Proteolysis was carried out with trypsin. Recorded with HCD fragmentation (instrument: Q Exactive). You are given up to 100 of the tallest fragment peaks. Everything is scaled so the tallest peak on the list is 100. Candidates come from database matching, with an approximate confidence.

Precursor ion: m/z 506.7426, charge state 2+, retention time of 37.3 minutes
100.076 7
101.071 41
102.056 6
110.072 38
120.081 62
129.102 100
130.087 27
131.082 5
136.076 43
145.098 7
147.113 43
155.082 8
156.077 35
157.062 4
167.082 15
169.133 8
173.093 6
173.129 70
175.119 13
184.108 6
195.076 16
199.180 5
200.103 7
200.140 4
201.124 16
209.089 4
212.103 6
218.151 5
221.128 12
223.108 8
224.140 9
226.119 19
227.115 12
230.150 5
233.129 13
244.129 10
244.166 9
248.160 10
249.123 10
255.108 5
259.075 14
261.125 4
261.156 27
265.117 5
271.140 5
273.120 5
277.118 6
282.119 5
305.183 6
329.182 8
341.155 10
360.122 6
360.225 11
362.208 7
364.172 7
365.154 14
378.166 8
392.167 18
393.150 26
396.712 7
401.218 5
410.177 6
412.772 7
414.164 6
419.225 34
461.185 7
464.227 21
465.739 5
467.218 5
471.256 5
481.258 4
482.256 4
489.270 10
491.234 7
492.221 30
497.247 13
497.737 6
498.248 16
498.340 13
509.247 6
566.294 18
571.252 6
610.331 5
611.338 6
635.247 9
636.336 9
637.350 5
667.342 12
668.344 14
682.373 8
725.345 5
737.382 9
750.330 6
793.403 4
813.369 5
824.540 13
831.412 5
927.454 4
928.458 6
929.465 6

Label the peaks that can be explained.
- 147.113: y1 +K
- 261.156: y2 +N
- 360.225: y3 +V
- 489.270: y4 +E
- 636.336: y5 +F
- 737.382: y6 +T
- 129.102: y1-H2O
- 130.087: y1-NH3
- 244.129: y2-NH3
- 471.256: y4-H2O
- 212.103: b2-CH4SO
- 259.075: b2-NH3
- 360.122: b3-NH3
- 635.247: b5-H2O
- 101.071: a1
- 497.737: precursor-H2O++
- 378.166: TFE internal
- 102.056: immonium E
- 120.081: immonium F

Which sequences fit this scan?
QM(+15.99)TFEVNK
Assignment confidence: 99%

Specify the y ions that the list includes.
y1, y2, y3, y4, y5 and y6.

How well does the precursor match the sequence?
Taking 506.7420 as the calculated m/z, the error equals +1.1 ppm.